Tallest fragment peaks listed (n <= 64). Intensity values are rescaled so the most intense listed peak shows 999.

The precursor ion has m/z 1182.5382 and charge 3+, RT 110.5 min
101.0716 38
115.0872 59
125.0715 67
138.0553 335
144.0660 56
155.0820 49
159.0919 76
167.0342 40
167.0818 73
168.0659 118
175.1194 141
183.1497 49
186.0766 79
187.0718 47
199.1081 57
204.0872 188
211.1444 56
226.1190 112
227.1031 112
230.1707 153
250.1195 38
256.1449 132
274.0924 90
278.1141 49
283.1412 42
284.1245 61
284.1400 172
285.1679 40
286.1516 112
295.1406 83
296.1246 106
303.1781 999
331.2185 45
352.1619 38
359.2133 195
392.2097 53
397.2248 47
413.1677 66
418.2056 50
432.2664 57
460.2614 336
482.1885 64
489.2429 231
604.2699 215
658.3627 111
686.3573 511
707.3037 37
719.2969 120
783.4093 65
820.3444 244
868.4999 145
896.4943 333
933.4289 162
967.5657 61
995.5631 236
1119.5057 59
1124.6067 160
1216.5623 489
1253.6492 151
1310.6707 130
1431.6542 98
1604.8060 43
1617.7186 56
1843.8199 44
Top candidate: (tmt)-ETPEPLVEEGPQS(ph)PEGESQPWLTDDADQR - 99%
Elemental formula: C145[13C]4H227N37[15N]O60P
Intensity explained: 81%
Source protein: Capping protein-inhibiting regulator of actin dynamics (Cracd, Q5PR69)
Location: 481-509
Species: Mus musculus
Neutral mass: 3544.593 Da
Residues whose order the peaks leave open: P3-E4, P11-S13, P14-E15, G16-E17, S18-Q19
Ions assigned: 101.07 imm(Q), 155.08 internal GP, 159.09 imm(W), 175.12 y1, 183.15 internal PL-28, 187.07 internal EG, 199.11 internal TP, 211.14 internal PL, 226.12 internal PQ, 227.10 internal PE, 230.17 intact tag, 256.14 internal PW-28, 283.14 internal GPQ, 284.12 internal EGP, 284.14 internal PW, 285.17 y2-18, 286.15 y2-17, 303.18 y2, 331.22 a1, 359.21 b1, 397.22 internal PWL, 413.17 internal EEGP, 418.21 y3, 432.27 a2, 460.26 b2, 489.24 y4, 604.27 y5, 658.36 a4, 686.36 b4, 719.30 y6, 783.41 b5, 820.34 y7, 868.50 a6, 896.49 b6, 933.43 y8, 967.57 a7, 995.56 b7, 1119.51 y9, 1124.61 b8, 1216.56 y10, 1253.65 b9, 1310.67 b10, 1431.65 y12, 1604.81 b13-98, 1617.72 y14, 1843.82 y16

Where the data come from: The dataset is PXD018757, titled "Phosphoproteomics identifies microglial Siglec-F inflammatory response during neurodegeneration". Material from Mus musculus was analysed. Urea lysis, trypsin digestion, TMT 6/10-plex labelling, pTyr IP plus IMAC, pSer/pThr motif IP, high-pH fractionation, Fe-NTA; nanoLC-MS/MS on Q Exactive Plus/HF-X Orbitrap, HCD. Recorded for this sample: method: TMT labelled, phosphopeptide enrichment, LC-MS/MS. Proteins were proteolysed with trypsin. Fragmentation was carried out by HCD.